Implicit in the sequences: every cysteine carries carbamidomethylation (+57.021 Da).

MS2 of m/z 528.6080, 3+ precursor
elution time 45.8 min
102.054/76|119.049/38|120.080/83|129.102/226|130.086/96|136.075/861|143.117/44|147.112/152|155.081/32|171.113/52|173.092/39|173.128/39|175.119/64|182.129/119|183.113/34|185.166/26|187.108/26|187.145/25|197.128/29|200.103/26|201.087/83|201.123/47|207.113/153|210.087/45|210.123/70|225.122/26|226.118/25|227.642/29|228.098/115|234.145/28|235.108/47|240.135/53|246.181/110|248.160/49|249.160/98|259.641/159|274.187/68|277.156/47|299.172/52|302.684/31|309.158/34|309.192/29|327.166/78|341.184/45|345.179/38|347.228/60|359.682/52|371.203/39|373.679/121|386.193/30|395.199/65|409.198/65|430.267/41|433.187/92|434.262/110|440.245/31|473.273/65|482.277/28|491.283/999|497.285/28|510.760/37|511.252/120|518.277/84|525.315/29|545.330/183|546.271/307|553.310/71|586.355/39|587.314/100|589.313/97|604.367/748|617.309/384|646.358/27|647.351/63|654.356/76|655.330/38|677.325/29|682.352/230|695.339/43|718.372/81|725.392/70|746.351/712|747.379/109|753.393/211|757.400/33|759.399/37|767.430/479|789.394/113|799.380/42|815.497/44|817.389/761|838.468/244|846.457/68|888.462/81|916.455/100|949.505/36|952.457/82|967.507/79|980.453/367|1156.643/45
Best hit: M[Oxidation]REIAEAYLGSTVK
ID confidence: confident, 99%
Modified residues: oxidation on M1
Monoisotopic mass: 1582.8025 Da
Precursor error: -0.2 ppm
Intensity explained: 75%
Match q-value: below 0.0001
Precursor neutral mass: 1582.802 Da
Order not fixed by the main ion series: M1-E3
Fragment ions: 102.054 (E immonium), 129.102 (y1-H2O), 130.086 (y1-NH3), 136.075 (Y immonium), 143.117 (internal-LG-CO), 147.112 (y1), 171.113 (internal-LG), 173.092 (internal-AE-CO), 173.128 (internal-TV-CO), 183.113 (internal-TV-H2O), 201.087 (internal-AE), 201.123 (internal-TV), 207.113 (internal-AY-CO), 235.108 (internal-AY), 246.181 (y2), 249.160 (internal-YL-CO), 277.156 (internal-YL), 302.684 (y6 2+), 309.158 (b5 2+), 345.179 (internal-GSTV), 347.228 (y3), 373.679 (b6 2+), 409.198 (b7 2+), 433.187 (b3), 434.262 (y4), 473.273 (y5-H2O), 491.283 (y5), 518.277 (a4), 546.271 (b4), 553.310 (b5-CH4SO), 586.355 (y6-H2O), 589.313 (a5), 604.367 (y6), 617.309 (b5), 682.352 (b6-CH4SO), 746.351 (b6), 753.393 (b7-CH4SO), 767.430 (y7), 789.394 (a7), 799.380 (b7-H2O), 817.389 (b7), 838.468 (y8), 916.455 (b8-CH4SO), 949.505 (y9-H2O), 952.457 (a8), 967.507 (y9), 980.453 (b8)

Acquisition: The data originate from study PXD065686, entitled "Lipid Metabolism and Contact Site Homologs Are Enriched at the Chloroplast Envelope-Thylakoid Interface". Source species: Lathyrus oleraceus. Sample details: material: chloroplast membrane fraction; extract: sucrose gradient membrane fraction, in-gel tryptic digest. The proteins were cleaved with trypsin. Instrument = Orbitrap Eclipse.